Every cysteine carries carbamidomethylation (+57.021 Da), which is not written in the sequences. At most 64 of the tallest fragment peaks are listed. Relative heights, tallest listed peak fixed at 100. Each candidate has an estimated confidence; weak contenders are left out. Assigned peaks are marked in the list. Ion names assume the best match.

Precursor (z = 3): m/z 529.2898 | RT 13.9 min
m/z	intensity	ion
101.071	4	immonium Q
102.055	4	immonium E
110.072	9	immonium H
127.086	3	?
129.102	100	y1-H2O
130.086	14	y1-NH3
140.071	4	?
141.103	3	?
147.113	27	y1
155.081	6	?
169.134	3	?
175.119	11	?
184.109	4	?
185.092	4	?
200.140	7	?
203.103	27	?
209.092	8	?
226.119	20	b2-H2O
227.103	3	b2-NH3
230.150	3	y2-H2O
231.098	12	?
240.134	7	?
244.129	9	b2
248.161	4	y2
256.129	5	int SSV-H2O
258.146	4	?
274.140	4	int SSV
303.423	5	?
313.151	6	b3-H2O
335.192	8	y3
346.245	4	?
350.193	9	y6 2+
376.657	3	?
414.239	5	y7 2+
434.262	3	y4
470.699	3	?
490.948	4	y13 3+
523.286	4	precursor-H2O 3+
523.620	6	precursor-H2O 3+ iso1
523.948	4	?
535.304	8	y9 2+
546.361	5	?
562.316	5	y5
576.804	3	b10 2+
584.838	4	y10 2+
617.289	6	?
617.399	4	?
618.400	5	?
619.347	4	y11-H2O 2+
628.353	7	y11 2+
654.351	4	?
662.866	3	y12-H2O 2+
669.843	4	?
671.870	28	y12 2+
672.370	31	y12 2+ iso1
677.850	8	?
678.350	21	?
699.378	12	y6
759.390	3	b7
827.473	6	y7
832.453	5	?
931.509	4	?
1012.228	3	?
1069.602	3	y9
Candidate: DKSSVLEKHQVSTK [very high, 99%]
Error: +0.3 ppm; Intensity explained: 66%; Bonds covered: 12 of 13; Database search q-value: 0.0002; Precursor neutral mass: 1584.848 Da

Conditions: The protease here was trypsin. Measurements were performed with Q Exactive HF-X as the instrument.